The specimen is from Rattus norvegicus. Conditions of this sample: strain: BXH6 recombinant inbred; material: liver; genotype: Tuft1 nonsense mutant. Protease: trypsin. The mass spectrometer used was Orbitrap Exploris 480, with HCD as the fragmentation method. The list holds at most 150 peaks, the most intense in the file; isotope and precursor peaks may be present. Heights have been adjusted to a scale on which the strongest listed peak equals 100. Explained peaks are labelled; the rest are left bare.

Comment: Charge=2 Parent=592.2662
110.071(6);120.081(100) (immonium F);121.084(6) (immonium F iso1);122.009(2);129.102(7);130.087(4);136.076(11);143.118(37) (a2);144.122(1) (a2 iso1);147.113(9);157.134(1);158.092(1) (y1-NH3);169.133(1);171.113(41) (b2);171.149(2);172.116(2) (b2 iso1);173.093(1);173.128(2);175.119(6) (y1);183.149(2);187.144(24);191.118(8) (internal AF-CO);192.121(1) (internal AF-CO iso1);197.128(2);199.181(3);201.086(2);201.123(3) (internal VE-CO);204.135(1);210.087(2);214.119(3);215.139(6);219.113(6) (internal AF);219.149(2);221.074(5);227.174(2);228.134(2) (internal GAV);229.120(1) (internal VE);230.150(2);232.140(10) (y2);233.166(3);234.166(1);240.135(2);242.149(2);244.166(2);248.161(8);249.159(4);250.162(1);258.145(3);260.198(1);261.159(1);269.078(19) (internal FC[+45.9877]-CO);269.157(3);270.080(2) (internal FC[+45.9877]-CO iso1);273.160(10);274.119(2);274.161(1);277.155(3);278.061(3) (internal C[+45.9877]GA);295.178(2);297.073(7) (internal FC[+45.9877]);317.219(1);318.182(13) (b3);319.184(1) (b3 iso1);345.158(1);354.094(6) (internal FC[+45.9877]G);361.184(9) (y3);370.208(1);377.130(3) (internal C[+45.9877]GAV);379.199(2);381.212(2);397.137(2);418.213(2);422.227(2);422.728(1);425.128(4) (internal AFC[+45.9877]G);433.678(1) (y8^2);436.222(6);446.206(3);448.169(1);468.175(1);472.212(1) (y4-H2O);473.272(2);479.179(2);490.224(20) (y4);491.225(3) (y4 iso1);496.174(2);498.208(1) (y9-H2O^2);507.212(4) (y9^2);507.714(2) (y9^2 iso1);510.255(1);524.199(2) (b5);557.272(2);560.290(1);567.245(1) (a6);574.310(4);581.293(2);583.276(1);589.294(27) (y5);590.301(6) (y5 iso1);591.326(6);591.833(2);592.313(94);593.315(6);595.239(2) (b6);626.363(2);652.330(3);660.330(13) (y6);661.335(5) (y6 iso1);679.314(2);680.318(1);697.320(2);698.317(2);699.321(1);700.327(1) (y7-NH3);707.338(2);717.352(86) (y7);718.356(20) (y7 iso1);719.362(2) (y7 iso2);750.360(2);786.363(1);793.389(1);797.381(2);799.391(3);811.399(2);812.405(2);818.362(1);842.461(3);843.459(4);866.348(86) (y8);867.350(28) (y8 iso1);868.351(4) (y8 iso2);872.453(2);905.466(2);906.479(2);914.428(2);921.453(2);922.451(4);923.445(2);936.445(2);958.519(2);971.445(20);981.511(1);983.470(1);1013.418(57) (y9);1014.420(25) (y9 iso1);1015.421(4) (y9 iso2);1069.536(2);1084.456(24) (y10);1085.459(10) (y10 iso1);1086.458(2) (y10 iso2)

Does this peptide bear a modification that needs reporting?
Yes, as follows: methylthio (MMTS) blocking on C4.

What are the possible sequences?
VAFC[+45.9877]GAVEEGR
Estimated probability: 0.99

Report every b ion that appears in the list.
b2, b3, b5 and b6.

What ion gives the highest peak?
The signal at m/z 120.081 corresponds to immonium F, namely the immonium ion of phenylalanine.

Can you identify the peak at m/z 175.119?
You are looking at y1 at m/z 175.119, which corresponds to the last residue (R), charge 1+.

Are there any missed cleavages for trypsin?
No, none.